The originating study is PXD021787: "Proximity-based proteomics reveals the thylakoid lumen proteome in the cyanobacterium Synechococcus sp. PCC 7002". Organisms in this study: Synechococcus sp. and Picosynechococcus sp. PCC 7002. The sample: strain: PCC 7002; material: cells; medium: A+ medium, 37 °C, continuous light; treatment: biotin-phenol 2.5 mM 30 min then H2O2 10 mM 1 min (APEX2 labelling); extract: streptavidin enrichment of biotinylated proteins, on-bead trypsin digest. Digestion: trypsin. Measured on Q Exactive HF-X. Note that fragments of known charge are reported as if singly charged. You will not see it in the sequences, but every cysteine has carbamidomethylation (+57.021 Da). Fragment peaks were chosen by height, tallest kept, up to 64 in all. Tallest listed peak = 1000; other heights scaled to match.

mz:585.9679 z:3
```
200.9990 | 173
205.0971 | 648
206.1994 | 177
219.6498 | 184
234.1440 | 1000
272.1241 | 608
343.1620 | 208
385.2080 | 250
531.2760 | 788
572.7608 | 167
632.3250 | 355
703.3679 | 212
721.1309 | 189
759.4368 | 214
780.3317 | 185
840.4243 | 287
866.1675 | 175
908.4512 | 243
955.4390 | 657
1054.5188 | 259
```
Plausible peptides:
#1 FGIGDVLVDHATPAESK | confident
Intensity explained: 76% | Observed mass: 1754.882 Da
Assignments: y2 = 234.1440, y5 = 531.2760, y9 = 955.4390, b2 = 205.0971, internal GDV = 272.1241, y6 = 632.3250, y8 = 840.4243, y10 = 1054.5188, internal IGDV = 385.2080, y7 = 703.3679, internal GIGD = 343.1620